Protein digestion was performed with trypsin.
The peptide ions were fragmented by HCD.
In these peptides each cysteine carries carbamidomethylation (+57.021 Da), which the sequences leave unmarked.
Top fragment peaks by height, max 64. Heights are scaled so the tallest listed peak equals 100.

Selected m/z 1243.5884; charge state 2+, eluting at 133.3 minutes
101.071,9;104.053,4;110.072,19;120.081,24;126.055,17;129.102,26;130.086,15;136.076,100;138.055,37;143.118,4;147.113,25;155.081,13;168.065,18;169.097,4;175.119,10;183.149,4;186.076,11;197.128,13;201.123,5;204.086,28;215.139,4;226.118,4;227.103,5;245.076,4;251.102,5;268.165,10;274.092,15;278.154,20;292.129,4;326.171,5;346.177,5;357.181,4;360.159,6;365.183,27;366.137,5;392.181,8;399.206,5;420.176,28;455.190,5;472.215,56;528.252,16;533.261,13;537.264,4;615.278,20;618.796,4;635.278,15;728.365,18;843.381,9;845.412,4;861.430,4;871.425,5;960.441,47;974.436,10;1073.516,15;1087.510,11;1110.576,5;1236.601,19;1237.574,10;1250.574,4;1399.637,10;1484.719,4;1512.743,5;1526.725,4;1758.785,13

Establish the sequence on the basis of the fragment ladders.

Precursor at m/z 1243.5884 and 2+, hence neutral mass 2485.162 Da.

The y ions, taken from the C-terminus, build up from water plus a proton (19.018):
y1 147.113: +128.095 = K
y2 278.154: +131.041 = M
y3 365.183: +87.029 = S
y4 528.252: +163.069 = Y
y5 615.278: +87.026 = S
y6 728.365: +113.087 = L/I
y7 843.381: +115.016 = D
y8 974.436: +131.055 = M
y9 1087.510: +113.074 = L/I
y10 1250.574: +163.064 = Y
y12 1526.725: +276.151 = a gap that could be L/I + Y
Last y ion to whole peptide (MH+): 959.44 = unidentified residues

The b series is read from the N-terminus and starts from a proton (1.007):
b 357.181: +356.174 = unidentified residues
b 472.215: +115.034 = D
b 635.278: +163.063 = Y
b 845.412: +210.134 = a gap that could be L/I + P
b 960.441: +115.029 = D
b 1073.516: +113.075 = L/I
b 1399.637: +326.121 = a mass that would fit Y + Y
b 1758.785: +359.148 = unidentified residues

Joining the ladders at b 1073.516 and y 1250.574: 163.09 = Y

Combined: [gap 356.174]DY[gap 210.134]DLYYLMDLSYSMK. These steps give only the mass of each gap. L = Leu or Ile.

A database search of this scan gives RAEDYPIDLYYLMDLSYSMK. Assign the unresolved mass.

RAE weighs 356.181, for the gap of 356.174.
PI weighs 210.137, for the gap of 210.134.
Its calculated mass is 2485.155 Da, and the precursor gives 2485.162.

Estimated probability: 99%
Fragment ions: 136.076 [Y immonium], 472.215 [b4], 960.441 [b8], 365.183 [y3], 129.102 [y1-H2O], 147.113 [y1], 278.154 [y2], 615.278 [y5], 1236.601 [b10], 728.365 [y6], 528.252 [y4], 130.086 [y1-NH3], 635.278 [b5], 1073.516 [b9], 1758.785 [b14], 1087.510 [y9], 974.436 [y8], 1399.637 [b11], 843.381 [y7], 392.181 [internal DLY], 360.159 [internal LMD], 455.190 [b4-NH3], 1512.743 [b12], 201.123 [internal LS], 326.171 [internal PID], 251.102 [internal SY], 1526.725 [y12], 1250.574 [y10], 357.181 [b3], 104.053 [M immonium], 245.076 [internal ED], 845.412 [b7], 618.796 [b10++]